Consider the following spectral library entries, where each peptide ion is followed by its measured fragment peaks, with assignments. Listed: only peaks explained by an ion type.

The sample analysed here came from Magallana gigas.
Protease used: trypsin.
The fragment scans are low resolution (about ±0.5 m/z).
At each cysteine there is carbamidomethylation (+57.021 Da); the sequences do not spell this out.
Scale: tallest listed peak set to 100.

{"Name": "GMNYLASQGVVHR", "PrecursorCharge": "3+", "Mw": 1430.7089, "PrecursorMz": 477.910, "masses": [189.07, 391.79, 427.50, 465.99, 467.01, 565.52, 567.37, 579.18, 622.54], "heights": [4, 4, 13, 10, 2, 17, 3, 6, 100], "annotation": ["b2", "y7++", "y8++", "b4", "b4 isotope", "y10++", "y5", "b5", "y11++"]}
Conf.: 99%

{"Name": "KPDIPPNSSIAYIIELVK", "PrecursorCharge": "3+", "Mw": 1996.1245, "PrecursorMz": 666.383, "masses": [454.37, 488.28, 525.39, 560.91, 601.44, 642.37, 648.45, 714.56, 772.71, 877.48, 878.58, 926.15, 948.63, 949.58], "heights": [74, 33, 74, 70, 44, 23, 31, 50, 26, 68, 20, 100, 86, 21], "annotation": ["b4", "y4", "b10++", "b11++", "y5", "b12++", "b6", "y6", "y14++", "y7", "y7 isotope", "b17++", "y8", "y8 isotope"]}
Conf.: 99%

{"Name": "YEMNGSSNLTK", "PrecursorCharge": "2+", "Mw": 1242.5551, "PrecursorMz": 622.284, "masses": [265.12, 293.14, 475.31, 476.29, 538.29, 562.33, 595.17, 613.49, 649.29, 706.36, 707.42, 802.32, 820.36, 821.38, 934.37, 951.39, 952.40], "heights": [20, 26, 6, 13, 10, 7, 11, 100, 9, 24, 6, 7, 24, 10, 8, 53, 22], "annotation": ["a2", "b2", "y4", "y9++", "b4", "y5", "b5", "parent-H2O++", "y6", "y7", "y7 isotope", "y8-H2O", "y8", "y8 isotope", "y9-NH3", "y9", "y9 isotope"]}
Conf.: 99%

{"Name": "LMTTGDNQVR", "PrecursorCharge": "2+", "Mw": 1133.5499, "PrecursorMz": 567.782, "masses": [217.16, 245.16, 445.87, 558.48, 688.38, 689.32, 789.36, 790.33, 890.43, 891.42], "heights": [2, 3, 7, 100, 7, 2, 5, 2, 13, 5], "annotation": ["a2", "b2", "y8++", "parent-H2O++", "y6", "y6 isotope", "y7", "y7 isotope", "y8", "y8 isotope"]}
Conf.: 98%